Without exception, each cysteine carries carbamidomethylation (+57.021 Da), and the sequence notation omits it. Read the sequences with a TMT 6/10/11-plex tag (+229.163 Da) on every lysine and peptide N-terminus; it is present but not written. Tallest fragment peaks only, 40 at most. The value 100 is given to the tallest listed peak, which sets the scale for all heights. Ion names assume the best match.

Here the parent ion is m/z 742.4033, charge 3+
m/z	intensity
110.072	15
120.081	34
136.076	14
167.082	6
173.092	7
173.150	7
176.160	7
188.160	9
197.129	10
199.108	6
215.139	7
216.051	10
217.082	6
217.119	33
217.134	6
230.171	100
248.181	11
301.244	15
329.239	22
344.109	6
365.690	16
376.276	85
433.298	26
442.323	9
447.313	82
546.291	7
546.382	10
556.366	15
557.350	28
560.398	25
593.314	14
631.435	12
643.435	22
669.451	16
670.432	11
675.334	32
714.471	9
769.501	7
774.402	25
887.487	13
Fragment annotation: 376.28 is y1+ +K; 447.31 is y2+ +A; 560.40 is y3+ +L; 631.44 is y4+ +A; 329.24 is b1+ +V; 546.29 is b3+ +GC; 675.33 is b4+ +E; 774.40 is b5+ +V; 887.49 is b6+ +I; 301.24 is a1+; 173.09 is int(TA); 197.13 is int(IT-H2O); 215.14 is int(IT); 217.08 is int(TD); 120.08 is imm F; 230.17 is tag ion
Best hit: VGCEVITATDGFDALAK
Reliability: secure, 99%
Could also be: none found
Modified residues: only the fixed ones
Chemical formula: C92[13C]8H163N21[15N]2O31S
Calculated mass: 2224.1815 Da
Precursor error: +2.9 ppm
Bonds covered: 9 of 16
Neutral mass: 2224.188 Da

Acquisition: The peptides come from proteins digested with trypsin. The fragmentation method was HCD, and the measurements were made on Q Exactive HF.